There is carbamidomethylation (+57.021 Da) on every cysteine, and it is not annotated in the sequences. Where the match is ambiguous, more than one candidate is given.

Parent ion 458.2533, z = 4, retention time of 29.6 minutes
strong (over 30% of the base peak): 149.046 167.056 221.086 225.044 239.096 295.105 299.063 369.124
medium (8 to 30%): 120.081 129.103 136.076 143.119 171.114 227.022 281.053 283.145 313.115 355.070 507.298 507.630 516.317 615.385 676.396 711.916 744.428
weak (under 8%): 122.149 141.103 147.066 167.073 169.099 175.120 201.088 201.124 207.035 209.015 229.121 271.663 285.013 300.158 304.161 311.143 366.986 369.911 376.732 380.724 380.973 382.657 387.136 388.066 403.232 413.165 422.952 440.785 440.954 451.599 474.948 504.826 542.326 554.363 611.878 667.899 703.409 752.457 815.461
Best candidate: FYPAEDVKKPLPNRR
Confidence: 0.90
Modifications: none; Monoisotopic mass: 1828.9948 Da; Explained intensity: 18%; Bond coverage: 10 of 14; Precursor neutral mass: 1828.984 Da
Fragment matches: 175.120 [y1]; 542.326 [y4]; 271.663 [y4(2+)]; 752.457 [y6]; 376.732 [y6(2+)]; 440.785 [y7(2+)]; 504.826 [y8(2+)]; 554.363 [y9(2+)]; 369.911 [y9(3+)]; 611.878 [y10(2+)]; 676.396 [y11(2+)]; 711.916 [y12(2+)]; 474.948 [y12(3+)]; 507.298 [y13(3+)]; 380.724 [y13(4+)]; 311.143 [b2]; 703.409 [y12-NH3(2+)]; 283.145 [a2]; 120.081 [imm. F]; 136.076 [imm. Y]; 380.973 [y13(4+) 13C]; 507.630 [y13(3+) 13C]
Looks chimeric with: VAEVIVER (2+), giving 171.114 [b2]; 300.158 [b3]; 304.161 [y2]; 403.232 [y3]; 516.317 [y4]; 615.385 [y5]; 744.428 [y6]

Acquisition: The specimen is from Arabidopsis thaliana. Enzyme: trypsin. The peptide ions were fragmented by HCD; the mass spectrometer was Orbitrap Exploris 480.